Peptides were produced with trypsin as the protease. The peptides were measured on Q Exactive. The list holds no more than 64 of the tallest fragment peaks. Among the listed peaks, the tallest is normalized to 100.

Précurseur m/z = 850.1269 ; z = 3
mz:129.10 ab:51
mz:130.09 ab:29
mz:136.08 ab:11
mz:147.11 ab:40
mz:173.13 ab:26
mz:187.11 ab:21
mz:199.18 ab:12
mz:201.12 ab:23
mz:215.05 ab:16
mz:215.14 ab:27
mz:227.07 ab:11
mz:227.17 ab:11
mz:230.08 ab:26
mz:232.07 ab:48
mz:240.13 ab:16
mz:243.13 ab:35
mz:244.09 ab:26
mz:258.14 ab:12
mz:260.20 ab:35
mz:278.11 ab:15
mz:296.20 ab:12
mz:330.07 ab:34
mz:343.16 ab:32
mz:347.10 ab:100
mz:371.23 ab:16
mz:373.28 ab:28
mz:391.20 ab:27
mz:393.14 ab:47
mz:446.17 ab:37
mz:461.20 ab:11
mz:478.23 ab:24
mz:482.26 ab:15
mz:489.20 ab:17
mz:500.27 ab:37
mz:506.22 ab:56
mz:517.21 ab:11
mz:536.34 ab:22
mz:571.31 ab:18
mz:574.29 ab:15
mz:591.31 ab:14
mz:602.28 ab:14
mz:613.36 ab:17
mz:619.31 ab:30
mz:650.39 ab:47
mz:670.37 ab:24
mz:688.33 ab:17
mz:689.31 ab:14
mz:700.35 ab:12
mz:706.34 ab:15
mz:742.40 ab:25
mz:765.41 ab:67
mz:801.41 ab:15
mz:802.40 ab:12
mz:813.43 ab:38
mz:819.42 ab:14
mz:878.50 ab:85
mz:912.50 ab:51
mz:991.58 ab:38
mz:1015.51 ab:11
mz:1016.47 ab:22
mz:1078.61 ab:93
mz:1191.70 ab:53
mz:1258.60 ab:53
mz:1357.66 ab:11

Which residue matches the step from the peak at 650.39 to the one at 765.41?
Difference 115.02, in line with aspartate (D) (residue mass 115.03).

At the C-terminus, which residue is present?
Lysine, symbol K.

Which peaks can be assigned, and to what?
147.11 [y_1 +K], 260.20 [y_2 +I], 373.28 [y_3 +L], 536.34 [y_4 +Y], 650.39 [y_5 +N], 765.41 [y_6 +D], 878.50 [y_7 +L], 991.58 [y_8 +L], 1078.61 [y_9 +S], 1191.70 [y_10 +L], 243.13 [b_2 +IE], 371.23 [b_3 +K], 500.27 [b_4 +E], 613.36 [b_5 +L], 742.40 [b_6 +E], 813.43 [b_7 +A], 912.50 [b_8 +V], 1015.51 [b_9 +C], 1258.60 [b_11 +QD], 1357.66 [b_12 +V], 129.10 [y_1-H2O], 130.09 [y_1-NH3], 482.26 [b_4-H2O], 215.14 [a_2], 173.13 [int LS-CO], 199.18 [int LL-CO], 201.12 [int LS], 227.17 [int LL], 230.08 [int DN], 232.07 [int CQ], 240.13 [int EK-H2O], 244.09 [int QD], 258.14 [int EK], 278.11 [int NY], 343.16 [int QDV], 347.10 [int CQD], 391.20 [int NYL], 393.14 [int DNY], 446.17 [int VCQD], 506.22 [int LDNY], 136.08 [Y immonium]

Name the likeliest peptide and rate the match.
IEKELEAVCQDVLSLLDNYLIK (very high, 99%)

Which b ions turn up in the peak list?
b2, b3, b4, b5, b6, b7, b8, b9, b11 and b12.

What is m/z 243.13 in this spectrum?
m/z: 243.13 | Ion: b_2 | Description: the first 2 residues (IE), charge 1+